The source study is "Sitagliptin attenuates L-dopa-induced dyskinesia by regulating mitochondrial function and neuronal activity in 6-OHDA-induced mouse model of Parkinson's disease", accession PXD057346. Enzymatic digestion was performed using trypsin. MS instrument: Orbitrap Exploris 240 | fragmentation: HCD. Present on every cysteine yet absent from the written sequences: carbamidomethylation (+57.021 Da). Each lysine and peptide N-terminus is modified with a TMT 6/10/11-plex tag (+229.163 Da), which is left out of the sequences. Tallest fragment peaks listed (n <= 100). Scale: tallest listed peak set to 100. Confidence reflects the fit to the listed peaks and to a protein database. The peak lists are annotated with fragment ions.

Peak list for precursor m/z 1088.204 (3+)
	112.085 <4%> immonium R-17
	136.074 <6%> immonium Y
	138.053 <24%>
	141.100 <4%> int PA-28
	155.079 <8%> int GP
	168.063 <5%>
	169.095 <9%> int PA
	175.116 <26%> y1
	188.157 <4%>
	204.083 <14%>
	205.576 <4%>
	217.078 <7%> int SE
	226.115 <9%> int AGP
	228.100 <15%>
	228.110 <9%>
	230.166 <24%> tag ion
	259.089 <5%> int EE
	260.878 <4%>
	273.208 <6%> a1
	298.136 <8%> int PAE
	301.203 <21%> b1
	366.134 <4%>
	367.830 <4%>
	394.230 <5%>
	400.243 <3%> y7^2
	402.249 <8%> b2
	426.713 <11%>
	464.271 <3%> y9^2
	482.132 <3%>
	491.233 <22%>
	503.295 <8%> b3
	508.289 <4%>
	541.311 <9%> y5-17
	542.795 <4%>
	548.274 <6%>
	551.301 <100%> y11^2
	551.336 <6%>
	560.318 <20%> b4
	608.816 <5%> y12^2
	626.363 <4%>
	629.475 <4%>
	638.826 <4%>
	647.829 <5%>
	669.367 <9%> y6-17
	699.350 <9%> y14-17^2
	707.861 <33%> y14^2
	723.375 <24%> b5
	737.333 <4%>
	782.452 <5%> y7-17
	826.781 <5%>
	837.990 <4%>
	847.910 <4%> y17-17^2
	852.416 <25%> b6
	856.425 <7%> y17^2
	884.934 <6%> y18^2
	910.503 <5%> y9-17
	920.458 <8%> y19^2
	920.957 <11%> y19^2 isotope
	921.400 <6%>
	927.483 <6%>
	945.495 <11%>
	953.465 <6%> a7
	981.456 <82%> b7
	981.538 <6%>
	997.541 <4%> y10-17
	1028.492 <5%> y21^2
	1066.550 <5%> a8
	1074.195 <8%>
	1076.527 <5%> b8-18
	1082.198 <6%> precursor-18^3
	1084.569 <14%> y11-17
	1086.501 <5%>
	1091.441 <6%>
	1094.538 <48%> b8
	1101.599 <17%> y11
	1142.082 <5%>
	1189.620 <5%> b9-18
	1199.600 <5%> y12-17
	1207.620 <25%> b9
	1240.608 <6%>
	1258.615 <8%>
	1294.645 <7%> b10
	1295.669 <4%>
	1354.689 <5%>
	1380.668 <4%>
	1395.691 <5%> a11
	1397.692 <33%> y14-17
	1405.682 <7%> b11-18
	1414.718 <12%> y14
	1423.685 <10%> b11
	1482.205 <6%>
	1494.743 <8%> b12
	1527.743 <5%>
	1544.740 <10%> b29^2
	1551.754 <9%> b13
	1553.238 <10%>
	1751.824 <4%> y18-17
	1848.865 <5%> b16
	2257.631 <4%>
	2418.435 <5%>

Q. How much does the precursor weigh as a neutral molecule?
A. Using (m/z − 1.00728) × 3, the mass is 3261.590 Da.

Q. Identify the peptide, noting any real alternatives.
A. ATTGYEELLSEAGPAEPTDSSGALQGGLRR
Probability correct: 99%
Next best: nothing close

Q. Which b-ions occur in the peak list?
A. b1, b2, b3, b4, b5, b6, b7, b8, b9, b10, b11, b12, b13, b16 and b29.

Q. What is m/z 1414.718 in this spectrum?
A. m/z 1414.718 represents y14, namely the last 14 residues (PTDSSGALQGGLRR), charge 1+.